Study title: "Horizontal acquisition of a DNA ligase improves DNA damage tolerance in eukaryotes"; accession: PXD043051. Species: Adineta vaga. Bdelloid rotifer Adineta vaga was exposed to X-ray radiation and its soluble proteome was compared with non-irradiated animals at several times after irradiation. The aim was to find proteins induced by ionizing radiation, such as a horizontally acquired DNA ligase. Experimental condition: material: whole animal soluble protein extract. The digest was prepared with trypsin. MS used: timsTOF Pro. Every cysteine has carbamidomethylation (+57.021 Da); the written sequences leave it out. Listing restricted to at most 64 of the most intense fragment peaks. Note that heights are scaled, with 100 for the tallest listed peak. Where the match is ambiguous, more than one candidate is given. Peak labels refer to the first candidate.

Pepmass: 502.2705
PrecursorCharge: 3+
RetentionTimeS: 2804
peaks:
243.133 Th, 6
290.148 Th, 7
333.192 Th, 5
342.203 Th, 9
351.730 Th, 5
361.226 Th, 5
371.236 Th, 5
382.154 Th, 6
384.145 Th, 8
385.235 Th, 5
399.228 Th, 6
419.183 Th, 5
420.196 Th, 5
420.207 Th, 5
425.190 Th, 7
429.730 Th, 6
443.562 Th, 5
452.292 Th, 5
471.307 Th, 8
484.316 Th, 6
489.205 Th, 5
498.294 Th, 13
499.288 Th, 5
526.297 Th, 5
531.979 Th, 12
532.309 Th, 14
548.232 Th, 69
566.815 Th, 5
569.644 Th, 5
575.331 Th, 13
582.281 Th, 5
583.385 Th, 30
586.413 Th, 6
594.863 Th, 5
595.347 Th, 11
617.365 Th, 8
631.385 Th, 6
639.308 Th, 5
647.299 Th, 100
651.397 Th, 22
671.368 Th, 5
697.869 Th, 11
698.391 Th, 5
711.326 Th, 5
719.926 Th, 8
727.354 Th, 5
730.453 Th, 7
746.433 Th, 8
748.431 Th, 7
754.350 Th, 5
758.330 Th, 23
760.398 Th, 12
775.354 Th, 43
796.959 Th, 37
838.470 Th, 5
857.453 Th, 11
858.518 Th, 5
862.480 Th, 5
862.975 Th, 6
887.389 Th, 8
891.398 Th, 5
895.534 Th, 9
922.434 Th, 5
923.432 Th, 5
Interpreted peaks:
290.148 → y(2)
419.183 → y(3)
548.232 → y(4)
647.299 → y(5)
775.354 → y(6)
922.434 → y(7)
371.236 → b(3)
484.316 → b(4)
583.385 → b(5)
730.453 → b(6)
858.518 → b(7)
758.330 → y(6)-NH3
243.133 → int EL
342.203 → int ELV
923.432 → y(7) iso1
Possible sequences:
  LKELVFQVEEDR [secure]
Mass error: -2.4 ppm
Bonds covered: 8 of 11
Order not fixed by the main ion series: L1-E3, D11-R12